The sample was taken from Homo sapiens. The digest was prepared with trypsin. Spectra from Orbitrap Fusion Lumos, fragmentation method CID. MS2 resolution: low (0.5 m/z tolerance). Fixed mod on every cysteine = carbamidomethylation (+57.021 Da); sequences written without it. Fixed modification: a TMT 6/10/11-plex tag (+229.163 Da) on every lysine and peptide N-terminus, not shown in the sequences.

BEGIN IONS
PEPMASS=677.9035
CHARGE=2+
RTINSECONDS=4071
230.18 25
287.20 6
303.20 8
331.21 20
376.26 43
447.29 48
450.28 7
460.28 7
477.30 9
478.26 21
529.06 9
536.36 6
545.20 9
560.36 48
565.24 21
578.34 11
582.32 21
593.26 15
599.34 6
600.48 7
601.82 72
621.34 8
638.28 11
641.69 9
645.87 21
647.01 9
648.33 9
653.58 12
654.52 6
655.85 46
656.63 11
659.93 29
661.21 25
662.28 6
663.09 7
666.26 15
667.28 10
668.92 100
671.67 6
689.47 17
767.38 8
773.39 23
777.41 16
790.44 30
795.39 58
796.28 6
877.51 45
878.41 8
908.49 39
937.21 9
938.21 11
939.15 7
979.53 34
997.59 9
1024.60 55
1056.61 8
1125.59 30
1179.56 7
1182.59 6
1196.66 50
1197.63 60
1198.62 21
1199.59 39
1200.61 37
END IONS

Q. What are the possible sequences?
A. {"TFSTEIAK": "99%"}

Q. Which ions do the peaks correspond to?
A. 303.20 a1, 331.21 b1, 376.26 y1, 447.29 y2, 450.28 a2, 460.28 b2-H2O, 478.26 b2, 560.36 y3, 565.24 b3, 648.33 b4-H2O, 666.26 b4, 668.92 parent-H2O²⁺, 689.47 y4, 767.38 a5, 777.41 b5-H2O, 790.44 y5, 795.39 b5, 796.28 b5 isotope, 877.51 y6, 878.41 y6 isotope, 908.49 b6, 979.53 b7, 1024.60 y7